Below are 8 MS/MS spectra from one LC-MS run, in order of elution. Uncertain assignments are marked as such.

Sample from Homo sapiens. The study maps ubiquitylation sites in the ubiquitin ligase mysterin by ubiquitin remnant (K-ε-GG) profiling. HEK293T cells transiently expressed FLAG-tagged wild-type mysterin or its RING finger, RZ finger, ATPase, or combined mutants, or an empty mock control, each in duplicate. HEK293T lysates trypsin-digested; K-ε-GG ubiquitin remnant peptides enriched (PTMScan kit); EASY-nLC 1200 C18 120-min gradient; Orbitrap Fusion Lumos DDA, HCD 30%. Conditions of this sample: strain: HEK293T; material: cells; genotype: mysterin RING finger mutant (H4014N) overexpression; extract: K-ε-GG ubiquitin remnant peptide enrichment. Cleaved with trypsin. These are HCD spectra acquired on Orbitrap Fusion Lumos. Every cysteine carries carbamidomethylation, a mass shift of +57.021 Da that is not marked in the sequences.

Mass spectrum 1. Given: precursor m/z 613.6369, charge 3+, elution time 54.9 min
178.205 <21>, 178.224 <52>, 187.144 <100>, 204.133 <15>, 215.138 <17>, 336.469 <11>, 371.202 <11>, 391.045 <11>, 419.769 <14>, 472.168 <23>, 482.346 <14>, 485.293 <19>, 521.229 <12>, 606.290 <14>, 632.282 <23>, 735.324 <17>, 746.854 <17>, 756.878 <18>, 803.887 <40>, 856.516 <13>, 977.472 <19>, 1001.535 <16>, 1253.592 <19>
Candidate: TIEK[GG]FEK[GG]EAAEMGK, probability 0.40
Peak assignments:
- a2, 187.144
- y12-H2O(2+), 803.887
- y10, 1253.592
- y8, 977.472
- y7, 735.324
- b2, 215.138
- y2, 204.133
- y6, 606.290

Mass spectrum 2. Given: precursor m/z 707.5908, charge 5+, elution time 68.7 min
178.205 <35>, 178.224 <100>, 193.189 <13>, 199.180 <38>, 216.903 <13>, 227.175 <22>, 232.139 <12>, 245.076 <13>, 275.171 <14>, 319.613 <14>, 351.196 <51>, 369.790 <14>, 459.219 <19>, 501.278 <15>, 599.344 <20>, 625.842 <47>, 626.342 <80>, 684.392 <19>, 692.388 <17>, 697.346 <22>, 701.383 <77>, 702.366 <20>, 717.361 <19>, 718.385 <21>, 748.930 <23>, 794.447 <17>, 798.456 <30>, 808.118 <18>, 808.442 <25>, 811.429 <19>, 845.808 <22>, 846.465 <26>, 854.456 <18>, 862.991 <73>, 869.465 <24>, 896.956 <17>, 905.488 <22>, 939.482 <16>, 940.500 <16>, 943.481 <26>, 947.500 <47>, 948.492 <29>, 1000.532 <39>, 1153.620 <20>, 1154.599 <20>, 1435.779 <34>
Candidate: IGPK[GG]KPLPDHVSIVEPK[GG]DEILPTTPISEQK, probability 0.20 or IGPKK[GG]PLPDHVSIVEPK[GG]DEILPTTPISEQK, probability 0.10
The doubt is over which residue is modified.
Peak assignments for the leading candidate:
- y6, 701.383
- b15(2+), 862.991
- y6(2+), 351.196
- y9, 1000.532
- b14(2+), 798.456
- b13(2+), 748.930
- y15(2+), 905.488
- b10(2+), 599.344
- b19(2+), 1154.599
- y15-NH3(2+), 896.956
- b12(2+), 692.388
- y2, 275.171

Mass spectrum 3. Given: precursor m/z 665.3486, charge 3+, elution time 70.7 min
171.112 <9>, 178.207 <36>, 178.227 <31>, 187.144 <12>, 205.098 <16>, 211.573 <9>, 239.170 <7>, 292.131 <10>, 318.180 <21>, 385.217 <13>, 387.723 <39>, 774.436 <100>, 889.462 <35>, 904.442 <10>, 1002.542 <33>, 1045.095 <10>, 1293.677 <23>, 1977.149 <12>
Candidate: none found

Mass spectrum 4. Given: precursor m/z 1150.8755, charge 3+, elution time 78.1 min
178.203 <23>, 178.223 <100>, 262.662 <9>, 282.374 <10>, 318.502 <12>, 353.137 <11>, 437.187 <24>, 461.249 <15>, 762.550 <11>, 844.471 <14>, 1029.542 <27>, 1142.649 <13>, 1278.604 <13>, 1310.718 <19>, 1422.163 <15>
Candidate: IYCVACQELDSDVDK[GG]DNPALNAQAALSQAR as its M+1 isotope, probability 0.60
Peak assignments:
- y10, 1029.542
- b3, 437.187
- y13, 1310.718
- y25(2+), 1422.163
- y4, 461.249
- y8, 844.471
- y11, 1142.649

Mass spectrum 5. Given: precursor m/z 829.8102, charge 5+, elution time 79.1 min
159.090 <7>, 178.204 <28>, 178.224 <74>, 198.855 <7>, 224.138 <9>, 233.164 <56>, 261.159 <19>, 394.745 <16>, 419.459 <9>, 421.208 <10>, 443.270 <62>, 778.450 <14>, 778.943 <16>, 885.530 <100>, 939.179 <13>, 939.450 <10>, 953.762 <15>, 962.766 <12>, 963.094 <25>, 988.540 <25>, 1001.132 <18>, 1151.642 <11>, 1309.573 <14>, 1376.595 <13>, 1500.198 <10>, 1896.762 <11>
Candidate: FIMGDSSVQDQWK[GG]ELSHEDLEPPPEHIPPPPRPPK as its M+1 isotope, probability 0.60
Peak assignments:
- y8, 885.530
- y8(2+), 443.270
- a2, 233.164
- b2, 261.159
- y7(2+), 394.745
- y14(2+), 778.450
- b12-H2O, 1376.595
- internal EPPP, 421.208
- immonium W, 159.090

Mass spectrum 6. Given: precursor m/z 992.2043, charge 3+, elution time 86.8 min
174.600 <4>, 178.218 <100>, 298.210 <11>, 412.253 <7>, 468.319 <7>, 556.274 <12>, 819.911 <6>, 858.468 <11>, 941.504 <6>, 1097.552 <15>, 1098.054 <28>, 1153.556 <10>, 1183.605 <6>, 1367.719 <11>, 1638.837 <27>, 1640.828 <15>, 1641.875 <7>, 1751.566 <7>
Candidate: LALLGLAQPSEK[GG]PSSPSPDLPFTTPAPK as its M+1 isotope, probability 0.90
Peak assignments:
- y20(2+)+i, 1098.054
- y16, 1638.837
- y20(2+), 1097.552
- internal PSEK[GG], 556.274
- y8, 858.468
- y13, 1367.719
- b3, 298.210
- b5, 468.319
- y4, 412.253
- y16(2+), 819.911

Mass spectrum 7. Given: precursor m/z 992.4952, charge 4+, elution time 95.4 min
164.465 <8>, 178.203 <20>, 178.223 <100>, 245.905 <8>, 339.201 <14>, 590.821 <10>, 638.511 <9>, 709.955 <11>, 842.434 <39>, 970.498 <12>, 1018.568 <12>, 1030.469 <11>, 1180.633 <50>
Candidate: QVYQIVK[GG]PLN[Deamidated]PNFCFLQCTSAYPLQPEDVNLR, probability 0.15 or QVYQIVK[GG]PLNPN[Deamidated]FCFLQCTSAYPLQPEDVNLR, probability 0.15 or QVYQIVK[GG]PLNPNFCFLQCTSAYPLQPEDVNLR as its M+1 isotope, probability 0.15
Deamidation and a 13C precursor both add about 1 Da.
Peak assignments for the leading candidate:
- y10, 1180.633
- y7, 842.434
- internal PLQ, 339.201
- y8, 970.498
- y10(2+), 590.821

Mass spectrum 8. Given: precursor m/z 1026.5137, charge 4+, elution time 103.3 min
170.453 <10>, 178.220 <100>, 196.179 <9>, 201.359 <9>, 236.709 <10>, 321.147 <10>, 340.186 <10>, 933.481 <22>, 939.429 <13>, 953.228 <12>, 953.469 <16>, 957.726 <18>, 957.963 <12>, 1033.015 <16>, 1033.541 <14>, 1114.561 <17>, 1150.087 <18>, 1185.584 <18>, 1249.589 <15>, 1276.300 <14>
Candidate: LYPEGGQLLDEK[GG]FQAAYSLTYNTIAMHSGVDTSVLR as its M+1 isotope, probability 0.60
Peak assignments:
- y22(2+), 1185.584
- y21(2+), 1150.087
- y20(2+), 1114.561
- y19(2+), 1033.015